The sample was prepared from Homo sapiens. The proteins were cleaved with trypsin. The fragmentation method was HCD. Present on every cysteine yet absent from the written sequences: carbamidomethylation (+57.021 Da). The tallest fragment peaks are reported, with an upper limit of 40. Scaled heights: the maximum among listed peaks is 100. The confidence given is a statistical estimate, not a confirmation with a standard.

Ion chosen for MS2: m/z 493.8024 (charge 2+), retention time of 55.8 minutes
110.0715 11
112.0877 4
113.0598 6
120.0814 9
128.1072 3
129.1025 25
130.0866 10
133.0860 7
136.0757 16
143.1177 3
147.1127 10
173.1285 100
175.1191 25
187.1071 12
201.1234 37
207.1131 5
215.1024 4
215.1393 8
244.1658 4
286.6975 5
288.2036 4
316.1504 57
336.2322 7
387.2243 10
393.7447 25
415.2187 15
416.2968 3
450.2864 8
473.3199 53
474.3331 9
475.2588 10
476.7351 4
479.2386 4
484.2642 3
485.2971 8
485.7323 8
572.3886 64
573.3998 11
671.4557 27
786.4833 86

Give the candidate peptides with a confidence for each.
SLDVVGKIR (very strong, 99%)

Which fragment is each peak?
112.0877 imm R-NH3, 173.1285 a2, 175.1191 y1, 187.1071 int. DV-CO, 201.1234 b2, 215.1024 int. DV, 286.6975 y5++, 288.2036 y2, 316.1504 b3, 336.2322 y6++, 387.2243 a4, 393.7447 y7++, 415.2187 b4, 416.2968 y3, 450.2864 y8++, 473.3199 y4, 572.3886 y5, 671.4557 y6, 786.4833 y7

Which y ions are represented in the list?
y1, y2, y3, y4, y5, y6, y7 and y8.

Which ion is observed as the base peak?
The peak at m/z 173.1285 is a2: the first 2 residues (SL), charge 1+, minus CO.